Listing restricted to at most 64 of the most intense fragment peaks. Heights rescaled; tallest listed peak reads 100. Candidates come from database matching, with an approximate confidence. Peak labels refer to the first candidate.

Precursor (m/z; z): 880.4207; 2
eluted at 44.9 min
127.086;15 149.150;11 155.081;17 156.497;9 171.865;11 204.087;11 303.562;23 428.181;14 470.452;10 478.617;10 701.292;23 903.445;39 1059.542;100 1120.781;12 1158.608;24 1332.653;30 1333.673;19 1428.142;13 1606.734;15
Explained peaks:
127.086 → a2+
155.081 → b2+
428.181 → b5+
701.292 → b7+
903.445 → y8+
1059.542 → y10+
1158.608 → y11+
1332.653 → y12+
Best candidate: GPSGEC(pam)VGVEEQASALR (confidence 0.90)
Modifications: propionamide on C6
Elemental formula: C71H118N22O28S
Error: +3.5 ppm
Matched intensity: 64%
Cleavages seen: 5 of 16
Protein: Protein 4.1 (EPB41, A0A3Q1LTG0)
Location: 771-787
Species: Bos taurus
Residues whose order the peaks leave open: G1-P2, S3-E5, G8-V9, E10-R17

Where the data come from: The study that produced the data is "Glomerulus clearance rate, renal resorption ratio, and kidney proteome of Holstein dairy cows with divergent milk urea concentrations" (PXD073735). Species: Bos taurus. The sample: strain: German Holstein; material: kidney cortex and medulla; medium: total mixed ration, 15% crude protein. Digestion: trypsin. The data come from Q Exactive HF.